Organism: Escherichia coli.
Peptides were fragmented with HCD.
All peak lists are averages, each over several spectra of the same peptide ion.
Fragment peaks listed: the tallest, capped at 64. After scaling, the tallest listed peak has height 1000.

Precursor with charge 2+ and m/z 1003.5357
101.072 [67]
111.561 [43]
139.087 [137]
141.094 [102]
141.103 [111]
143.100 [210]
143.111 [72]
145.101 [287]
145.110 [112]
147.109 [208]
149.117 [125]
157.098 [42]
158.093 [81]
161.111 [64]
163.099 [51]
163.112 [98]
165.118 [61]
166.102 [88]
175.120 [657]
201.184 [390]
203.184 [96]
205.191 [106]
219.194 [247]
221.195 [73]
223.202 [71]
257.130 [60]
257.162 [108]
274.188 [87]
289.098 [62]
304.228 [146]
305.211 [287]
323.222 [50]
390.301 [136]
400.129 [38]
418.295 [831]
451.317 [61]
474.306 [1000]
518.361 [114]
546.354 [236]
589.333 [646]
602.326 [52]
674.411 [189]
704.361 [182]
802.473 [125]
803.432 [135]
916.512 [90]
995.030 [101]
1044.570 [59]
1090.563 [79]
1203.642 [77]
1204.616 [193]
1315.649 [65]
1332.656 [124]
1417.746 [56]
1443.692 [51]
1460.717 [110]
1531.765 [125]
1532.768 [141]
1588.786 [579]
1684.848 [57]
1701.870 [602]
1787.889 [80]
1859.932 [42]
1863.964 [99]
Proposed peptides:
- (itraq8)-LGAQQC(cam)QLVDDSLVR - very high, 99%
Modifications: an iTRAQ 8-plex tag on the N-terminus and carbamidomethylation on C6
Molecular formula: C77[13C]7H144N25[15N]O28S
Calculated mass: 2005.0569 Da
Intensity explained: 62%
Protein: CTP synthase (pyrG, P0A7E5)
Location: 441-455
Taxon: Escherichia coli
Residues whose order the peaks leave open: S12-L13
Ions assigned:
- 175.120: y1
- 274.188: y2
- 474.306: y4
- 589.333: y5
- 704.361: y6
- 803.432: y7
- 916.512: y8
- 1044.570: y9
- 1204.616: y10
- 1332.656: y11
- 1460.717: y12
- 1531.765: y13
- 1588.786: y14
- 418.295: b1
- 546.354: b3
- 674.411: b4
- 802.473: b5
- 1090.563: b7
- 1203.642: b8
- 1417.746: b10
- 1532.768: b11
- 158.093: y1-17
- 257.162: y2-17
- 1315.649: y11-17
- 1443.692: y12-17
- 390.301: a1
- 518.361: a3
- 995.030: precursor-17^2+
- 289.098: int QC(cam)
- 101.072: imm. Q
- 305.211: intact tag